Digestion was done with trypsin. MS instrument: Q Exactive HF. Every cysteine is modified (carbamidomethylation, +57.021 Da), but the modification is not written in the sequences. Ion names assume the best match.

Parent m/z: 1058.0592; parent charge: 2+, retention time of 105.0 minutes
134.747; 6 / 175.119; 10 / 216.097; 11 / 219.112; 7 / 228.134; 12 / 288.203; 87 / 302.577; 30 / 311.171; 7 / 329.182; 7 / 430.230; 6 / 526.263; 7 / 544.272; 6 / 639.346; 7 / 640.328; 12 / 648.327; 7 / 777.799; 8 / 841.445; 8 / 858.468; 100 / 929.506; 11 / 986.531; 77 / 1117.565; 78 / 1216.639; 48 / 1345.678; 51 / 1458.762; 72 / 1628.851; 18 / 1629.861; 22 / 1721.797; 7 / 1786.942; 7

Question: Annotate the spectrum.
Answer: 175.119 -> y1 +R, 288.203 -> y2 +L, 648.327 -> y6, 858.468 -> y8 +PL, 929.506 -> y9 +A, 986.531 -> y10 +G, 1117.565 -> y11 +M, 1216.639 -> y12 +V, 1345.678 -> y13 +E, 1458.762 -> y14 +L, 1786.942 -> y18, 228.134 -> b2 +LN, 329.182 -> b3 +T, 544.272 -> b6 +SAG, 841.445 -> y8-NH3, 311.171 -> b3-H2O, 526.263 -> b6-H2O, 639.346 -> b7-H2O, 640.328 -> b7-NH3, 216.097 -> int(NT)

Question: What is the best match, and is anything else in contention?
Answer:
* LNTSAGILEVMGAPLSGTDLR (prob. 99%)

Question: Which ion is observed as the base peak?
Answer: Ion y8 is the peak at m/z 858.468: the last 8 residues (PLSGTDLR), charge 1+.

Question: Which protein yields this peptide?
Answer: Uncharacterized protein (KK1_024345, A0A151SGD6), residues 127 to 147.

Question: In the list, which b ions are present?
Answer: b2, b3 and b6.